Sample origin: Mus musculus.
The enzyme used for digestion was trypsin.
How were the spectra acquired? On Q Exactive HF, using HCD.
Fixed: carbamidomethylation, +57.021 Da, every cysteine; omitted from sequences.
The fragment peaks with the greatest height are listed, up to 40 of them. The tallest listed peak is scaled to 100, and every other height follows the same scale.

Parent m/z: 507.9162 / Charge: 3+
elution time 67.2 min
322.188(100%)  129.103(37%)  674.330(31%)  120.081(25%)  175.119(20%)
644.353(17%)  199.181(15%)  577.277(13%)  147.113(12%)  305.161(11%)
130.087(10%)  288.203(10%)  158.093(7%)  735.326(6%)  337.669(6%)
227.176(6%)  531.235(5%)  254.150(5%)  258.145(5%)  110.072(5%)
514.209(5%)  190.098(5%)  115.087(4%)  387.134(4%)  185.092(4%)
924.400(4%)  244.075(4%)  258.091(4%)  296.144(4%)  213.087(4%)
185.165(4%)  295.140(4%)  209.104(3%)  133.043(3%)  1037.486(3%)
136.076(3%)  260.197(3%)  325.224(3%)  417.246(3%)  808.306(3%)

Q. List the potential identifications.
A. KACGNFGIPCELR (99%)

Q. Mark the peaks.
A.
120.081: imm(F)
133.043: imm(C(cam))
158.093: y1-NH3
175.119: y1
288.203: y2
337.669: y5++
387.134: PCE internal
417.246: y3
514.209: b5-NH3
531.235: b5
577.277: y4
674.330: y5
735.326: b7

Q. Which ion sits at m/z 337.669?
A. The m/z 337.669 peak is y5++, meaning the last 5 residues (PCELR), charge 2+.

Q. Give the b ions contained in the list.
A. b5 and b7.

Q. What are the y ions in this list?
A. y1, y2, y3, y4 and y5.

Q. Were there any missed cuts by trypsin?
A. Yes, 1: after K1.